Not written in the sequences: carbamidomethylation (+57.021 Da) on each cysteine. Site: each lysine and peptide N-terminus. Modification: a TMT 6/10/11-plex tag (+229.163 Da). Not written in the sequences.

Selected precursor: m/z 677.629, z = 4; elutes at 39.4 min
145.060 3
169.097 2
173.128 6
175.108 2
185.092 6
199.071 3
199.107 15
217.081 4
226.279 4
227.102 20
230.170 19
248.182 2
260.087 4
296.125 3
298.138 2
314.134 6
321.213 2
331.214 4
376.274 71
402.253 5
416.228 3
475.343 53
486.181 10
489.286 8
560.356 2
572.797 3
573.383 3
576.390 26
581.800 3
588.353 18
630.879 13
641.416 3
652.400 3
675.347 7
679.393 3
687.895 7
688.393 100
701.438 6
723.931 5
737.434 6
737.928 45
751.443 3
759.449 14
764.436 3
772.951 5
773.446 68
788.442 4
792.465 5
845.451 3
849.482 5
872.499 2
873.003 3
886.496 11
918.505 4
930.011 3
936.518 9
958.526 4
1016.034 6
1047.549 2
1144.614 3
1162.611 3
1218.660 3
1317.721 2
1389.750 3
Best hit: TASVLSKDDVAPESGDTTVK (prob. 99%)
Mods: only the fixed ones; Formula: C108[13C]12H202N25[15N]3O41; Monoisotopic mass: 2706.4896 Da; Source protein: Ribosomal L1 domain-containing protein 1 (RSL1D1, O76021); Protein's organism: Homo sapiens; Measured neutral mass: 2706.487 Da
Peak identities:
376.274,y1
475.343,y2
576.390,y3
792.465,y5
849.482,y6
936.518,y7
1162.611,y9
331.214,b1
402.253,b2
489.286,b3
588.353,b4
701.438,b5
630.879,b8^2
688.393,b9^2
737.928,b10^2
773.446,b11^2
886.496,b13^2
930.011,b14^2
958.526,b15^2
1016.034,b16^2
918.505,y7-H2O
1047.549,y8-H2O
679.393,b9-H2O^2
764.436,b11-H2O^2
560.356,a4
145.060,int SG
169.097,int AP
199.071,int ES-H2O
199.107,int PE-CO
217.081,int ES
227.102,int PE
260.087,int SGD
296.125,int PES-H2O
298.138,int APE
314.134,int PES
486.181,int PESGD
675.347,int SKDD
230.170,cleaved tag

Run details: Taxonomy: Homo sapiens. The digestion used trypsin. Instrument: Orbitrap Fusion (fragmentation by HCD).